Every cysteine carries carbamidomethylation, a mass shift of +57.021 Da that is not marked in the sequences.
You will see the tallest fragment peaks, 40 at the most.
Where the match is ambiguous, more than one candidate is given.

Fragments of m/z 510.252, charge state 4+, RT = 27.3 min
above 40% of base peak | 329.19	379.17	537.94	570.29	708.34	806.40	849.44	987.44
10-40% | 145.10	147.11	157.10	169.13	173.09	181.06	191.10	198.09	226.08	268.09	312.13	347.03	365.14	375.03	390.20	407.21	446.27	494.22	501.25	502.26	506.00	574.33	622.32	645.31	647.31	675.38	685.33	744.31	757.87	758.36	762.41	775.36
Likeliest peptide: QNSPPVGDKKPDQEQNEK
How sure: 0.99
Elemental formula: C84H136N26O33
Monoisotopic mass: 2036.9763 Da
Share of listed intensity explained: 49%
Bond coverage: 10 of 17
Taxon: Mus musculus
Residues whose order the peaks leave open: Q1-S3, G7-D8, P11-D12, E14-Q15, N16-E17
Labelled peaks: 147.11 y1+; 390.20 y3+; 647.31 y5+; 775.36 y6+; 987.44 y8+; 494.22 y8++; 622.32 y10++; 708.34 y12++; 757.87 y13++; 806.40 y14++; 537.94 y14+++; 570.29 y15+++; 379.17 y6-H2O++; 226.08 b2-NH3+; 312.13 b3-H2O+; 506.00 parent-NH3++++; 157.10 int. VG

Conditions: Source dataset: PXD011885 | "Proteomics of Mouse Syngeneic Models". The sample was obtained from Mus musculus. Recorded for this sample: strain: 4T1; tumor type: breast cancer; extract: membrane-enriched fraction. The proteins underwent trypsin digestion. Mass spectrometer Q Exactive, fragmentation HCD.